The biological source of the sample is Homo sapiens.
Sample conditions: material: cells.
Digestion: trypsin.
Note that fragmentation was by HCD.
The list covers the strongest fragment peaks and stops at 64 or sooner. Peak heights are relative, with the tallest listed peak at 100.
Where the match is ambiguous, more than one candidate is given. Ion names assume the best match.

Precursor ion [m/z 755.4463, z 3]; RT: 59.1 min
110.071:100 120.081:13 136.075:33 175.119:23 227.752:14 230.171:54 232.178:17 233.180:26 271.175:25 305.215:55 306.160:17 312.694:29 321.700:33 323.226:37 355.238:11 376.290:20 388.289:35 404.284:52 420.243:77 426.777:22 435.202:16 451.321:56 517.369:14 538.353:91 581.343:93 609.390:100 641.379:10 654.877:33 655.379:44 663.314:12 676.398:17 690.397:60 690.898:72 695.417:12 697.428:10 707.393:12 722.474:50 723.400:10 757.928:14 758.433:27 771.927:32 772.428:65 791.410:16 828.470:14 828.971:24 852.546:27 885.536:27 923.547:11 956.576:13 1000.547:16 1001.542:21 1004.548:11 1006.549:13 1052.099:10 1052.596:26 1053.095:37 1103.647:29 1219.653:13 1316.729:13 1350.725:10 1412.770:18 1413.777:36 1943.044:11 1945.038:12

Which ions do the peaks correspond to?
120.081 [Imm-F], 136.075 [Imm-Y], 305.215 [cleaved tag], 420.243 [b1], 426.777 [b2^2], 451.321 [y1], 538.353 [y2], 581.343 [b5^2], 609.390 [y3], 654.877 [b6^2], 655.379 [b6^2+i], 690.397 [b7^2], 690.898 [b7^2+i], 722.474 [y4], 771.927 [b8^2], 828.470 [b9^2], 828.971 [b9^2+i], 852.546 [b2], 885.536 [y5], 956.576 [y6], 1103.647 [y7], 1412.770 [y10]

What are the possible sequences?
[+304.2071]-DK[+304.2071]PPDFAYLASK[+304.2071]
Chance of being right: 99%

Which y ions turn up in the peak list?
y1, y2, y3, y4, y5, y6, y7 and y10.